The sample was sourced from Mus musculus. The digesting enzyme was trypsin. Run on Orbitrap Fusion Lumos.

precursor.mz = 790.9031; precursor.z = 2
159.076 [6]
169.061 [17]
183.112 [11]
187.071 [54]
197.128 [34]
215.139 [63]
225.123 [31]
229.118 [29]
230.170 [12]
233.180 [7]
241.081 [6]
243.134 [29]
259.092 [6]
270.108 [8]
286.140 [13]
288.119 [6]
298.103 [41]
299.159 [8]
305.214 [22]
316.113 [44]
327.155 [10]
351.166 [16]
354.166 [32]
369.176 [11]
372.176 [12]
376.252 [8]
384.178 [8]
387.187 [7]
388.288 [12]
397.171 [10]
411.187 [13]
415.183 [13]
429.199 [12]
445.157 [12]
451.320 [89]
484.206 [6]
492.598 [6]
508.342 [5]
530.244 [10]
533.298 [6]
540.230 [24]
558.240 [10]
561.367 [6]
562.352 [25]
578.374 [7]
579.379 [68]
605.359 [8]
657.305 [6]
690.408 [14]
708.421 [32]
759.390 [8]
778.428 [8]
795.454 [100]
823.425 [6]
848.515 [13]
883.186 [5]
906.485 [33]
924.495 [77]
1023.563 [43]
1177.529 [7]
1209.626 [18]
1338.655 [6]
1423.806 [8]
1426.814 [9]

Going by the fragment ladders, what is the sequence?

A neutral mass of 1579.792 Da follows from the precursor at m/z 790.9031 with charge 2+.

Start at 19.018 (water plus a proton) and follow the y series from the C-terminus:
y1 451.320: +432.302 = K(+304.21)
y2 579.379: +128.059 = Q
y3 708.421: +129.042 = E
y4 795.454: +87.033 = S
y5 924.495: +129.041 = E
y6 1023.563: +99.068 = V
y 1209.626: +186.063 = maybe W, or A + D, or E + G; order not shown
Interval from the last y ion to the full peptide (MH+): 371.17 = a gap, left open

b series, N-terminal end first, starting from the mass of a proton (1.007):
b2 243.134: +242.127 = maybe E + L/I; order not shown
b3 372.176: +129.042 = E
b4 429.199: +57.023 = G
b5 558.240: +129.041 = E
b6 657.305: +99.065 = V

Result: [242.127]EGEVESEQK(+304.21), incomplete where a mass is shown.

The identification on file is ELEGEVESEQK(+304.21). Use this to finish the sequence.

The gap of 242.127 is EL, calculated 242.127.
Peptide mass: 1579.790 Da (calculated).

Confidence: almost certain
Assignments: 159.076 is int(EG-28), 169.061 is int(EG-18), 187.071 is int(EG), 215.139 is a2, 225.123 is b2-18, 229.118 is int(EV), 243.134 is b2, 286.140 is int(GEV), 298.103 is int(EGE-18), 305.214 is tag ion, 316.113 is int(EGE), 354.166 is b3-18, 372.176 is b3, 411.187 is b4-18, 415.183 is int(EGEV), 429.199 is b4, 451.320 is y1, 530.244 is a5, 540.230 is b5-18, 558.240 is b5, 561.367 is y2-18, 562.352 is y2-17, 579.379 is y2, 657.305 is b6, 690.408 is y3-18, 708.421 is y3, 778.428 is y4-17, 795.454 is y4, 906.485 is y5-18, 924.495 is y5, 1023.563 is y6, 1209.626 is y8